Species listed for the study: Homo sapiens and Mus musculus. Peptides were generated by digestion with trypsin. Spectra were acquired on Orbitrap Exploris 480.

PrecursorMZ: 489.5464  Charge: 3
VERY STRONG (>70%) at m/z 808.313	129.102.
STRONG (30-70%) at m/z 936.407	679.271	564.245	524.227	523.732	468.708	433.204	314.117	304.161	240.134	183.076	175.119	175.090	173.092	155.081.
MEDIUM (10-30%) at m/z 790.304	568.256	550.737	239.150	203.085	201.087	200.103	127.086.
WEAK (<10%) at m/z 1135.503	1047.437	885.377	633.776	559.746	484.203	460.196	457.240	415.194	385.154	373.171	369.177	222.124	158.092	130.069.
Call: EAMAQKEDMEER
Match confidence: high
PTMs: none
Elemental formula: C57H95N17O24S2
Monoisotopic mass: 1465.6177 Da
Precursor error: -0.2 ppm
Matched intensity: 78%
Cleavages seen: 9 of 11
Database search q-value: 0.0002
Observed mass: 1465.617 Da
Stretches of unproven order: E1-A2, A4-Q5
Identified fragments:
y1-NH3 158.092
a2 173.092
internal-AM-CO 175.090
y1 175.119
b2-H2O 183.076
internal-AQ 200.103
b2 201.087
internal-AM 203.085
y2 304.161
b3-H2O 314.117
internal-KED 373.171
b4-H2O 385.154
y3-H2O 415.194
y3 433.204
internal-AQKE 457.240
y7-NH3++ 460.196
y7++ 468.708
y8-H2O++ 523.732
y8-NH3++ 524.227
y9-NH3++ 559.746
y4 564.245
y9++ 568.256
y10++ 633.776
y5 679.271
y6-H2O 790.304
y6 808.313
b8-H2O 885.377
y7 936.407
y8-NH3 1047.437
y9 1135.503